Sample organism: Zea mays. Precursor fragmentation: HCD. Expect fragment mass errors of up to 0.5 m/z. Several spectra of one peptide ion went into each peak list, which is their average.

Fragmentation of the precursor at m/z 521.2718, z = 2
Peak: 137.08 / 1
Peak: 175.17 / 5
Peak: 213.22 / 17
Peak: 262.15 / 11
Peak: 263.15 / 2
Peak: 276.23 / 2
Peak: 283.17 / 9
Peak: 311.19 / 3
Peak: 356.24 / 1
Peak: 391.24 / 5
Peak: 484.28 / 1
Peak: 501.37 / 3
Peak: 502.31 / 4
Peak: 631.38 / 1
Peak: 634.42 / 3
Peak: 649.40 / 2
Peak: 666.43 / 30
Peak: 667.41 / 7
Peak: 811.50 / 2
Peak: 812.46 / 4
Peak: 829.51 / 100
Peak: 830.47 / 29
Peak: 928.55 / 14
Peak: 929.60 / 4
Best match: IVYFQESR (0.99)
PTMs: none | Intensity explained: 91% | Order not shown by the fragments: F4-Q5
Annotated peaks:
Peak: 137.08 / 1 ?
Peak: 175.17 / 5 y1
Peak: 213.22 / 17 b2
Peak: 262.15 / 11 y2
Peak: 263.15 / 2 ?
Peak: 276.23 / 2 ?
Peak: 283.17 / 9 ?
Peak: 311.19 / 3 ?
Peak: 356.24 / 1 ?
Peak: 391.24 / 5 y3
Peak: 484.28 / 1 ?
Peak: 501.37 / 3 y4-H2O
Peak: 502.31 / 4 y4-NH3
Peak: 631.38 / 1 ?
Peak: 634.42 / 3 b5-NH3
Peak: 649.40 / 2 ?
Peak: 666.43 / 30 y5
Peak: 667.41 / 7 y5 iso1
Peak: 811.50 / 2 y6-H2O
Peak: 812.46 / 4 y6-NH3
Peak: 829.51 / 100 y6
Peak: 830.47 / 29 y6 iso1
Peak: 928.55 / 14 y7
Peak: 929.60 / 4 y7 iso1